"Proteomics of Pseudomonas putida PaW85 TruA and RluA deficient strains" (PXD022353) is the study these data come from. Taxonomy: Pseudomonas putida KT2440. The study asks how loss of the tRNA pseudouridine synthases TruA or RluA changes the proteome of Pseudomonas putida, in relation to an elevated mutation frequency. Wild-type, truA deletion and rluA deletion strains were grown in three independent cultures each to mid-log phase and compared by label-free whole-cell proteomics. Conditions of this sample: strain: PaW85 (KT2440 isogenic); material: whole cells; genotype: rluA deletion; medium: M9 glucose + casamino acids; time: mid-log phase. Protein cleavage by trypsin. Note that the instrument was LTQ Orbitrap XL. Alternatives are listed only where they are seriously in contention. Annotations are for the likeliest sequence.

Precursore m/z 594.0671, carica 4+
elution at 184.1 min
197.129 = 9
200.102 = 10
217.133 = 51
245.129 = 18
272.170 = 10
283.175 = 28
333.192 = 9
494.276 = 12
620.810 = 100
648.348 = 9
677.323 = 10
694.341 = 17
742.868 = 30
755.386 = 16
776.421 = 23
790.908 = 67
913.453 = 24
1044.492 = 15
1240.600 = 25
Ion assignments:
y10++	620.810
y13-NH3++	790.908
internal-FP-CO	217.133
y12++	742.868
internal-PGK	283.175
y10	1240.600
y7	913.453
internal-FP	245.129
y11++	694.341
y8	1044.492
b4	494.276
y5	677.323
b6	648.348
internal-PV	197.129
y2	333.192
Plausible peptides: {"KAFFPGKLPFPVMHVDTQWK": 0.90}
Modifications: none | Chemical formula: C116H169N27O25S | Calculated mass: 2372.2504 Da | Precursor mass error: -4.7 ppm | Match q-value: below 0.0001 | Protein match: Sulfate adenylyltransferase subunit 2 (cysD, Q88NA9) | Organism: Pseudomonas putida | Order not fixed by the main ion series: K1-F4, P5-G6, K7-L8, P11-V12, H14-V15, D16-Q18, W19-K20